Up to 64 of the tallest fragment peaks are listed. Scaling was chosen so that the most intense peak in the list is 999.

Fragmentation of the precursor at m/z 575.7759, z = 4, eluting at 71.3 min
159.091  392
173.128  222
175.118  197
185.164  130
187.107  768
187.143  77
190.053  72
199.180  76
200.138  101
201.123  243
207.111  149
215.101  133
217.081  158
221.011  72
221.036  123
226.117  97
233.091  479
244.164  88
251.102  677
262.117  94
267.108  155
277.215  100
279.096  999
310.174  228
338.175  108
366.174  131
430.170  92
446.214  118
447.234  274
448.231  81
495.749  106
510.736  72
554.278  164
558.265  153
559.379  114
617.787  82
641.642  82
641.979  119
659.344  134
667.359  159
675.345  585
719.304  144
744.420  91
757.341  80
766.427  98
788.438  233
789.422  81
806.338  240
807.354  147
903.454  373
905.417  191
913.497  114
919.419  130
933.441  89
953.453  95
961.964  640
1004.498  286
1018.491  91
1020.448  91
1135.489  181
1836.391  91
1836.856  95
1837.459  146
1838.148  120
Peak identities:
310.17 y2
447.23 y3
675.35 y5
338.18 y5(2+)
788.44 y6
903.45 y7
1004.50 y8
933.44 y16(2+)
961.96 y17(2+)
641.64 y17(3+)
279.10 b2
558.27 y4-H2O
953.45 y17-NH3(2+)
251.10 a2
173.13 SL-CO internal
187.11 DV-CO internal
201.12 SL internal
215.10 DV internal
217.08 TD internal
267.11 EH internal
366.17 VEH internal
430.17 EHY internal
641.98 y17(3+) 13C
Best candidate: YDVGGGERFDSLTDLVEHYK
Match probability: 90%
Modified residues: none
Chemical formula: C102H150N26O35
Monoisotopic mass: 2299.0757 Da
Mass error: -0.5 ppm
Bond coverage: 9 of 19
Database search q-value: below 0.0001
Neutral mass: 2299.074 Da

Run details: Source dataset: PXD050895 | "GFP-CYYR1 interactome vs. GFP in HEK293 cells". The sample was prepared from Homo sapiens. Sample conditions: strain: HEK293; material: cell lysate; extract: GFP-Trap affinity pull-down. Digestion of the proteins employed trypsin. Measured on Q Exactive HF-X (HCD).